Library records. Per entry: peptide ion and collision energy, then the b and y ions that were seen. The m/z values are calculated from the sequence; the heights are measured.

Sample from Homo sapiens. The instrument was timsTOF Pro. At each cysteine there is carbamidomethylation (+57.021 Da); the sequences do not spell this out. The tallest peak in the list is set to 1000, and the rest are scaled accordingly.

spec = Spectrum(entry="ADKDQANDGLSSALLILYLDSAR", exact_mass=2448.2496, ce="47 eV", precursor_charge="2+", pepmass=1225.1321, ions={333.188: (510, "y3"), 430.193: (673, "b4"), 629.289: (714, "b6"), 724.362: (1000, "y6"), 743.332: (204, "b7"), 837.446: (204, "y7"), 858.359: (694, "b8"), 950.531: (306, "y8"), 1499.734: (428, "b15")})

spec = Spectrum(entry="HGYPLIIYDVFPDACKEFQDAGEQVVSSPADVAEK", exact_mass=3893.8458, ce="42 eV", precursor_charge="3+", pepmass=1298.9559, ions={358.151: (600, "b3"), 446.261: (1000, "y4"), 455.204: (708, "b4"), 681.372: (308, "b6"), 729.378: (169, "y7"), 1002.510: (169, "y10"), 1067.519: (923, "y20++")})

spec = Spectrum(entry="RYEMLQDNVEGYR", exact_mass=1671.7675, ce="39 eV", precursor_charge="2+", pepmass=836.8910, ions={320.172: (540, "b2"), 338.182: (759, "y2"), 395.204: (965, "y3"), 449.214: (770, "b3"), 524.246: (287, "y4"), 623.315: (575, "y5"), 693.339: (736, "b5"), 737.358: (1000, "y6"), 821.397: (437, "b6"), 852.385: (230, "y7"), 936.424: (805, "b7"), 1093.527: (529, "y9"), 1224.568: (230, "y10"), 1278.578: (575, "b10")})

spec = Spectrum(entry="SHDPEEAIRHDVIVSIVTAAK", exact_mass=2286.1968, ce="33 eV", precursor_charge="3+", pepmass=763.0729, ions={218.150: (602, "y2"), 225.098: (566, "b2"), 289.187: (575, "y3"), 340.125: (1000, "b3"), 390.235: (221, "y4"), 437.178: (203, "b4"), 489.303: (469, "y5"), 518.246: (584, "b9++"), 566.221: (89, "b5"), 586.776: (496, "b10++"), 626.867: (496, "y12++"), 644.289: (434, "b11++"), 689.419: (230, "y7"), 693.823: (327, "b12++"), 704.917: (381, "y13++"), 750.365: (602, "b13++"), 766.300: (354, "b7"), 788.488: (203, "y8"), 799.900: (717, "b14++"), 843.416: (354, "b15++"), 879.384: (106, "b8"), 899.958: (425, "b16++"), 926.020: (327, "y17++"), 949.492: (319, "b17++"), 974.547: (920, "y18++"), 1000.640: (398, "y10"), 1032.060: (850, "y19++"), 1071.053: (372, "b20++"), 1115.667: (212, "y11"), 1408.827: (89, "y13")})

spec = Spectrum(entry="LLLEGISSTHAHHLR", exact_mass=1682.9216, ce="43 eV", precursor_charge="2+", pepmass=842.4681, ions={227.175: (681, "b2"), 288.203: (117, "y2"), 340.259: (117, "b3"), 425.262: (585, "y3"), 469.302: (404, "b4"), 526.324: (830, "b5"), 562.321: (766, "y4"), 633.358: (542, "y5"), 639.408: (479, "b6"), 726.440: (404, "b7"), 770.417: (1000, "y6"), 813.472: (415, "b8"), 871.465: (266, "y7"), 958.497: (489, "y8"), 1045.529: (745, "y9"), 1051.578: (245, "b10"), 1122.615: (106, "b11"), 1158.613: (745, "y10"), 1215.634: (617, "y11"), 1259.674: (340, "b12"), 1344.677: (213, "y12"), 1509.817: (106, "b14")})

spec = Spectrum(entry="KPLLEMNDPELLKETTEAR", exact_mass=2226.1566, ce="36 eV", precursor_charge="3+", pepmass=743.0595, ions={226.155: (473, "b2"), 246.156: (509, "y2"), 339.239: (669, "b3"), 417.719: (1000, "y7++"), 452.323: (303, "b4"), 474.261: (259, "y8++"), 476.246: (581, "y4"), 530.803: (714, "y9++"), 577.294: (411, "y5"), 581.366: (616, "b5"), 584.289: (536, "b10++"), 595.325: (205, "y10++"), 640.831: (473, "b11++"), 643.851: (322, "y11++"), 697.373: (98, "b12++"), 701.365: (562, "y12++"), 706.337: (598, "y6"), 712.406: (357, "b6"), 758.386: (438, "y13++"), 823.906: (295, "y14++"), 834.432: (295, "y7"), 888.428: (420, "y15++"), 941.476: (205, "b8"), 944.970: (393, "y16++"), 947.516: (98, "y8"), 991.511: (393, "b17++"), 1001.512: (455, "y17++"), 1038.529: (482, "b9"), 1050.038: (428, "y18++"), 1167.571: (464, "b10")})

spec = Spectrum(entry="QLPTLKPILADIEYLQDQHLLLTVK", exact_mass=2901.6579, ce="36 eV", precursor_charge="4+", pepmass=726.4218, ions={242.150: (931, "b2"), 347.229: (819, "y3"), 460.313: (528, "y4"), 573.397: (1000, "y5"), 597.846: (319, "y10++"), 654.388: (639, "y11++"), 686.481: (181, "y6"), 735.919: (153, "y12++"), 800.441: (625, "y13++"), 823.540: (431, "y7"), 856.983: (778, "y14++"), 914.496: (736, "y15++"), 951.599: (597, "y8"), 1066.625: (625, "y9"), 1111.625: (417, "y19++")})

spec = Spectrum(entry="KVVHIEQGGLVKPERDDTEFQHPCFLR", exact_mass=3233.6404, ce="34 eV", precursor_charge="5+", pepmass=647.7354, ions={346.681: (1000, "y5++"), 415.211: (418, "y6++"), 417.745: (646, "b7++"), 464.298: (245, "b4"), 474.767: (218, "b9++"), 577.382: (482, "b5"), 595.302: (655, "y4"), 617.295: (536, "y9++"), 692.355: (973, "y5"), 706.425: (391, "b6"), 948.526: (209, "b9"), 957.472: (455, "y7"), 973.944: (255, "y15++"), 1037.992: (373, "y16++"), 1087.526: (746, "y17++"), 1172.579: (609, "y19++"), 1201.089: (455, "y20++")})

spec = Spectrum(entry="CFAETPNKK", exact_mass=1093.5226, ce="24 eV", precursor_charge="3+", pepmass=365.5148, ions={294.179: (271, "y5++"), 308.106: (331, "b2"), 379.143: (1000, "b3"), 389.251: (364, "y3"), 486.303: (755, "y4"), 508.186: (344, "b4"), 587.351: (278, "y5"), 716.394: (86, "y6"), 787.431: (305, "y7")})